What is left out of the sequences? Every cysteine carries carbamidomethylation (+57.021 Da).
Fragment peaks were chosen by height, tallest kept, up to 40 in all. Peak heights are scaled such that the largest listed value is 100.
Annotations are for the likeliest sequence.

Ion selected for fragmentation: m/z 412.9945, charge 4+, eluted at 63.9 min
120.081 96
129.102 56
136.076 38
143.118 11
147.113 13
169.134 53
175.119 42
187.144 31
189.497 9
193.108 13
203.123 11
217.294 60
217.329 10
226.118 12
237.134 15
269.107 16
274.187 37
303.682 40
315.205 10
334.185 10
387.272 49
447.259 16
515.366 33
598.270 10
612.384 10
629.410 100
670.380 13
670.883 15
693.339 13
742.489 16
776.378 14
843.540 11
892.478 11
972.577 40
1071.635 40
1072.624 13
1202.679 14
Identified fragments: 175.119 = y1; 274.187 = y2; 387.272 = y3; 515.366 = y4; 629.410 = y5; 315.205 = y5^2; 742.489 = y6; 843.540 = y7; 972.577 = y8; 1071.635 = y9; 1202.679 = y10; 670.380 = y11^2; 447.259 = y11^3; 612.384 = y5-NH3; 237.134 = internal VH; 269.107 = internal HM; 334.185 = internal PVH; 693.339 = internal PVHMVE; 670.883 = y11^2 isotope
Peptide: IPVHMVETINKLVR
P(correct): 99%
Calculated mass: 1647.9494 Da; Share of listed intensity explained: 50%; Backbone bonds with an ion: 11 of 13; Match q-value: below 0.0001; Protein: RNA polymerase sigma factor SigA (sigA, O33662); Protein's organism: Streptococcus mutans; Measured neutral mass: 1647.949 Da

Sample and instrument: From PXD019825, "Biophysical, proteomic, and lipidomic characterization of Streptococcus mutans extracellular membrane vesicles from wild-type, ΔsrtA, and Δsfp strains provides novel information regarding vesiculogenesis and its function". Sample source (organism): Streptococcus mutans serotype C. The sample: material: cytoplasmic membrane; medium: Terleckyj defined medium; genotype: wild type. The protease here was trypsin. Measured on Q Exactive HF.